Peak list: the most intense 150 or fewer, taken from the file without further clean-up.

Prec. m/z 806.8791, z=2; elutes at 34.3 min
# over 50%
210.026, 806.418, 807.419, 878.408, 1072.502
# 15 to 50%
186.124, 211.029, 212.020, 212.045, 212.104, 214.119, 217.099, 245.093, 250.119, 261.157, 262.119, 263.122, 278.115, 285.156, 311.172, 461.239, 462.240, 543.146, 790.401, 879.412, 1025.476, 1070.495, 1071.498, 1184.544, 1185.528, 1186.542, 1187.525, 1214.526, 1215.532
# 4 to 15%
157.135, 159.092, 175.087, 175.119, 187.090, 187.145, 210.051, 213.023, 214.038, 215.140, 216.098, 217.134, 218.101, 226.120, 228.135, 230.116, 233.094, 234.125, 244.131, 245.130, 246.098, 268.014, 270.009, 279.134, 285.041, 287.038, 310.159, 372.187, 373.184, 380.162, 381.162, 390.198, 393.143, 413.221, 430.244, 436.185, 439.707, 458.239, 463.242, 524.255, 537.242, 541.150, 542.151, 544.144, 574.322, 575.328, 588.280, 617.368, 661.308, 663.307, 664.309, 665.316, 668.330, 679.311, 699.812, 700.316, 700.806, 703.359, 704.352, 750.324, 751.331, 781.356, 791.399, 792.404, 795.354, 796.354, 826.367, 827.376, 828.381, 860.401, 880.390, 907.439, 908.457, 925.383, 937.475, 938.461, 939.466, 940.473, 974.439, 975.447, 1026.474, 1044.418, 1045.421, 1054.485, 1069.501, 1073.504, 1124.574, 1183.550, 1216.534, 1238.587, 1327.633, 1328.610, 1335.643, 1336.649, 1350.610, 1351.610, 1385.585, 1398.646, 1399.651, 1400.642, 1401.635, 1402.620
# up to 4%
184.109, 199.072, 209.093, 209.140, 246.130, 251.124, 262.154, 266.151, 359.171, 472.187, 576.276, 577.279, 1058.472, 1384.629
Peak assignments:
y3 +C[Carbamidomethyl]EK 436.185
y4 +T 537.242
y6 +PF 781.356
y7 +P 878.408
y7++ 439.707
y8 +F 1025.476
y10 +NV 1238.587
y11 +P 1335.643
y11++ 668.330
b2 +NY 278.115
b5 +PNV 588.280
y7-H2O 860.401
b4-NH3 472.187
a2 250.119
a2 M+1 251.124
y7 M+1 879.412
y8 M+1 1026.474
y11 M+1 1336.649
First choice: NYPNVFPPFTC[Carbamidomethyl]EK
Certainty: 99%
Mods: carbamidomethylation on C11; Formula: C75H105N17O21S; Monoisotopic mass: 1611.7392 Da; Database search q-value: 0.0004; Measured neutral mass: 1611.744 Da; Order not shown by the fragments: N1-Y2, N4-V5, P8-F9, C11-K13

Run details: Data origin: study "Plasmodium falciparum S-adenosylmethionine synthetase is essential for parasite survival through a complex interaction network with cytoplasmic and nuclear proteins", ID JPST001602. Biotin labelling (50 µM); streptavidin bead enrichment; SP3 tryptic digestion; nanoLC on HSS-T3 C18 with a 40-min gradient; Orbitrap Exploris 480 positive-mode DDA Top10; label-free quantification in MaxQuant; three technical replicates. Sample details: organism: Plasmodium falciparum; strain: NF54; extract: streptavidin pull-down of biotinylated proteins; method: nanoLC-MS/MS Orbitrap Exploris 480 DDA positive mode. Digested with trypsin. Ions fragmented via HCD.